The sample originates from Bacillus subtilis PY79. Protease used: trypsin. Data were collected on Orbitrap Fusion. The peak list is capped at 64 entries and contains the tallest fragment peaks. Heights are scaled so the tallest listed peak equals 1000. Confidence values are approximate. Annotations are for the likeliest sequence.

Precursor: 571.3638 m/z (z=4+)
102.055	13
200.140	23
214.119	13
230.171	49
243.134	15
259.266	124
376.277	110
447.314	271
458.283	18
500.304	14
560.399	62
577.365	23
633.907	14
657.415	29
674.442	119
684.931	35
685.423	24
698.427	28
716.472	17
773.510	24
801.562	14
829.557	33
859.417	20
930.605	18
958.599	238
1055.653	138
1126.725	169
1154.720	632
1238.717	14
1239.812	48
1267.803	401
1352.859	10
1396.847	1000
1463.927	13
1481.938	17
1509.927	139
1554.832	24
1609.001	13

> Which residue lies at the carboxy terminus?
It is lysine (K).

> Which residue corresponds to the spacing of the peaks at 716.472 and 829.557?
The two peaks differ by 113.085; this matches leucine or isoleucine (L/I), residue mass 113.084.

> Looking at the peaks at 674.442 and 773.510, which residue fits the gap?
Peak-to-peak difference 99.068; matches valine (V), residue mass 99.068.

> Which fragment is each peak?
imm(E) (102.06); internal VN (214.12); whole tag (230.17); internal IE (243.13); y1 (376.28); y2 (447.31); y3 (560.40); y4-NH3 (657.42); y4 (674.44); b2 (716.47); y5 (773.51); a3 (801.56); b3 (829.56); a4 (930.61); b4 (958.60); b5 (1055.65); a6 (1126.73); b6 (1154.72); a7 (1239.81); b7 (1267.80); b8 (1396.85); a9 (1481.94); b9 (1509.93); b10 (1609.00)

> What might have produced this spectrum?
- (+229.16)-EK(+229.16)IEPVIEIVNIAK(+229.16)	0.99